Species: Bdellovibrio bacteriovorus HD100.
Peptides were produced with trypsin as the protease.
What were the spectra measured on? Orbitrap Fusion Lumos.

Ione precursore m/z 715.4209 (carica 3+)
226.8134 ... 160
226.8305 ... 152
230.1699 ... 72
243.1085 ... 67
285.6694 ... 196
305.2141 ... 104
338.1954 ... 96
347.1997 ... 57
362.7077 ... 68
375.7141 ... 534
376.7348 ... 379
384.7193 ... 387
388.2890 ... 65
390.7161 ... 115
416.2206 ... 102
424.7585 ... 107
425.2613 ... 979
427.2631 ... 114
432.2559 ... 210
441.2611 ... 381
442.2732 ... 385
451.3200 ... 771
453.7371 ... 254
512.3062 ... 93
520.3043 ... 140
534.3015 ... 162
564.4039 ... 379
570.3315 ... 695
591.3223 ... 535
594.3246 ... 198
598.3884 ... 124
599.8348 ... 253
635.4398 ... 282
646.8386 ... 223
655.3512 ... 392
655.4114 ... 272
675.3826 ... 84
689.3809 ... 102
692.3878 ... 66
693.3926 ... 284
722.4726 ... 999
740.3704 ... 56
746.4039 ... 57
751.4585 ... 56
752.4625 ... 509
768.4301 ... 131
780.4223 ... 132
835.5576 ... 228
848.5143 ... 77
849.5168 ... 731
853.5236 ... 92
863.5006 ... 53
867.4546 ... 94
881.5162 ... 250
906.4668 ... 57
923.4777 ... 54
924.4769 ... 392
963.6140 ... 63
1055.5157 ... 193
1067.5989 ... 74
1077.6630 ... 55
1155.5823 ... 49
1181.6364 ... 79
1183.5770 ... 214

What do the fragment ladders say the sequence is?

With a charge of 3+, the precursor at m/z 715.4209 amounts to 2143.241 Da as a neutral molecule.

y ladder from the C-terminus, baseline water + proton = 19.018:
y1 451.3200: +432.3022 = K(+304.21)
y2 564.4039: +113.0839 = L/I
y3 635.4398: +71.0359 = A
y4 722.4726: +87.0328 = S
y5 835.5576: +113.0850 = L/I
y6 963.6140: +128.0564 = Q
y7 1077.6630: +114.0490 = N
From the last y ion to the intact peptide (MH+): 1066.59 = a gap that this step does not resolve

b ions read from the N-terminal end; the starting point is a proton (1.007):
b1 442.2732: +441.2659 = H with the terminal +304.21
b2 570.3315: +128.0583 = Q
b4 768.4301: +198.0986 = tentatively P + T, order unknown
b5 881.5162: +113.0861 = L/I
b6 1067.5989: +186.0827 = W
b7 1181.6364: +114.0375 = N

Partial sequence: (+304.21)-HQ[198.0986]LWNQLSALK(+304.21). Each L may be isoleucine.

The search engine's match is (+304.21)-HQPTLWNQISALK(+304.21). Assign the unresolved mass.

The gap of 198.0986 is PT, calculated 198.100.
Whole peptide: calculated 2143.240 Da, measured 2143.241.

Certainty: very strong
Interpreted peaks: 243.1085 = int NQ; 285.6694 = b2++; 305.2141 = cleaved tag; 375.7141 = b4-H2O++; 384.7193 = b4++; 432.2559 = b5-H2O++; 441.2611 = b5++; 442.2732 = b1; 451.3200 = y1; 534.3015 = b6++; 564.4039 = y2; 570.3315 = b2; 591.3223 = b7++; 635.4398 = y3; 646.8386 = b8-NH3++; 655.3512 = b8++; 722.4726 = y4; 740.3704 = int PTLWNQ; 746.4039 = b10-H2O++; 768.4301 = b4; 835.5576 = y5; 853.5236 = a5; 863.5006 = b5-H2O; 881.5162 = b5; 963.6140 = y6; 1067.5989 = b6; 1077.6630 = y7; 1181.6364 = b7
Probably mixed in: (+304.21)-MASVSSGMQLPPGFK(+304.21) (3+, m/z 715.73): 594.3246 = b3; 598.3884 = y2; 655.4114 = y3; 693.3926 = b4; 752.4625 = y4; 780.4223 = b5; 849.5168 = y5; 867.4546 = b6; 924.4769 = b7; 1055.5157 = b8; 1183.5770 = b9